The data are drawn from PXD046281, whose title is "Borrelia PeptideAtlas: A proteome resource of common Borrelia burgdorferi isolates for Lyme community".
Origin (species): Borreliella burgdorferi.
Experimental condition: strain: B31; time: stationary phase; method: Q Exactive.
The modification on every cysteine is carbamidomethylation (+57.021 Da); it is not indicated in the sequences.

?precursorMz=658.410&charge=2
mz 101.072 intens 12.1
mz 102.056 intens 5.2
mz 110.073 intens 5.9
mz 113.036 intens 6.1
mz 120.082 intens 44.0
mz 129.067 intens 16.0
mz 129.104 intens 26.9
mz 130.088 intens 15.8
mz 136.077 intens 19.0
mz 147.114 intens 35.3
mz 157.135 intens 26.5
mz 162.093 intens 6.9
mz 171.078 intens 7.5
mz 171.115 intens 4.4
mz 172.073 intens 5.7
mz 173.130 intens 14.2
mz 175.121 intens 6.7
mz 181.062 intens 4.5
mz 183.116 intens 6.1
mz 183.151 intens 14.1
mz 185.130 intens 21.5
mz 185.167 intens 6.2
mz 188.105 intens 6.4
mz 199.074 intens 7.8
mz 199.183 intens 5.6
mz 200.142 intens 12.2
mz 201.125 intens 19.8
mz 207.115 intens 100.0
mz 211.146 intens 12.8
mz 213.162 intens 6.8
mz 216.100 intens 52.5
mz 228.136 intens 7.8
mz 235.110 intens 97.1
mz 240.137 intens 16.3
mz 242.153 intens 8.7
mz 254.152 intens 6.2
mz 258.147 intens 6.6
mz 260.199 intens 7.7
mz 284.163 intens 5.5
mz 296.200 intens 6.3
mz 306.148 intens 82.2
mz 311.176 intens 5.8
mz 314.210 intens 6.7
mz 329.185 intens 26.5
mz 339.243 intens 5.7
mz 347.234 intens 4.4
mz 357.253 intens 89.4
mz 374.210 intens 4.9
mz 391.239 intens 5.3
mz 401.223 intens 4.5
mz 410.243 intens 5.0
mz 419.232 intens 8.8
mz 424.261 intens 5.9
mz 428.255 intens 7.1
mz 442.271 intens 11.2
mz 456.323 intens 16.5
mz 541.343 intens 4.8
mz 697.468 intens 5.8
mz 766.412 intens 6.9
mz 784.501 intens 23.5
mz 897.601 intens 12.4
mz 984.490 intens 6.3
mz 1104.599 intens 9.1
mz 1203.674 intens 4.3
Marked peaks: 147.114 (y1 +K), 260.199 (y2 +I), 357.253 (y3 +P), 697.468 (y6 +ILN), 171.115 (b1 +(ac)-K), 129.104 (y1-H2O), 130.088 (y1-NH3), 339.243 (y3-H2O), 120.082 (imm. F)
Possible peptides:
  (ac)-KFSTIILNPIK (moderate)
  (ac)-KFTSIILNPIK (very weak)
The order of two neighbouring residues is in doubt.
Neutral mass: 1314.805 Da